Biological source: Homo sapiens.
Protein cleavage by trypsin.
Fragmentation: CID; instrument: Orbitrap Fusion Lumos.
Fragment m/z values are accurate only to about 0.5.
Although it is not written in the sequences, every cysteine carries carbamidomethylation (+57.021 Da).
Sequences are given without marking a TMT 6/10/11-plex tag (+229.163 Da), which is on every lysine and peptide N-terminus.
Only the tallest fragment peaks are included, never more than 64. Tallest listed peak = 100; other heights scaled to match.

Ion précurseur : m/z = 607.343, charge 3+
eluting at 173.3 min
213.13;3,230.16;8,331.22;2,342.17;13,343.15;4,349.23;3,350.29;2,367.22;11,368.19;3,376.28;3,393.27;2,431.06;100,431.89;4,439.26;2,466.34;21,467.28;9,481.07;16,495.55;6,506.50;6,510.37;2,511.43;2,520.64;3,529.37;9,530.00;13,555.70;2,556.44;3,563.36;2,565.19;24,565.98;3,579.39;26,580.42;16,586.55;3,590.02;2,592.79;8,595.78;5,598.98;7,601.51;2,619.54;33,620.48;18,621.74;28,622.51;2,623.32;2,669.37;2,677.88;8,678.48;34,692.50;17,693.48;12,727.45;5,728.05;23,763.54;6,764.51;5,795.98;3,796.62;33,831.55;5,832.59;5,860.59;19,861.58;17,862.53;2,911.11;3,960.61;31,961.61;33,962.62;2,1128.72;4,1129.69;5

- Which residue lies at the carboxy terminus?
  N, that is, asparagine.

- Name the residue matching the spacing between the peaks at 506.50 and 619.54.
  Gap: 113.04 | Match: leucine or isoleucine (L/I) | Residue mass: 113.08

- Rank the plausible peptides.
  YILPDEPAIIVHPN (confidence 99%)

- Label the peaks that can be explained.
  y2	230.16
y3	367.22
y4	466.34
y5	579.39
y6	692.50
y7	763.54
y8	860.59
y8++	431.06
y9++	495.55
b1	393.27
b2	506.50
b3	619.54
b5	831.55
b6	960.61
b6++	481.07
b7++	529.37
b8	1128.72
b8++	565.19
b9++	621.74
b10++	677.88
b11++	727.45
b12++	795.98
y2-NH3	213.13
y3-H2O	349.23
y3 M+1	368.19
y4 M+1	467.28